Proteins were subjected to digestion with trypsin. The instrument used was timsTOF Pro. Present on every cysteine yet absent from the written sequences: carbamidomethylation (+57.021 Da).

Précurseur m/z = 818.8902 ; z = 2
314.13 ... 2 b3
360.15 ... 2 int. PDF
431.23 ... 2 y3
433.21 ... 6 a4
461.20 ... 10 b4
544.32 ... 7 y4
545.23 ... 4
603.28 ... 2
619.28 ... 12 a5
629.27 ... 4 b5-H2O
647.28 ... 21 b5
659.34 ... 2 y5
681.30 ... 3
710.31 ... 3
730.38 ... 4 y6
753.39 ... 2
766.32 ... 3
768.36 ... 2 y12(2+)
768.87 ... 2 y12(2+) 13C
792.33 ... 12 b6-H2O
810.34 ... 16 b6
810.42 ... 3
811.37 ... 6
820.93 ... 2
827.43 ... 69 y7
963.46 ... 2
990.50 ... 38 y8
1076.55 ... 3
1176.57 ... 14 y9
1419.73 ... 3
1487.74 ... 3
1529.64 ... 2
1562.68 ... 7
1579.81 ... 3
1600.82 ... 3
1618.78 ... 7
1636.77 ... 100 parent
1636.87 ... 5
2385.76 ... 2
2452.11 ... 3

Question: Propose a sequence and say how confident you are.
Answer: TPDFWYPADLQQR
Confidence in the match: 0.99
Next best: n/a

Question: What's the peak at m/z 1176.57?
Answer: It is y9 at m/z 1176.57: the last 9 residues (WYPADLQQR), charge 1+.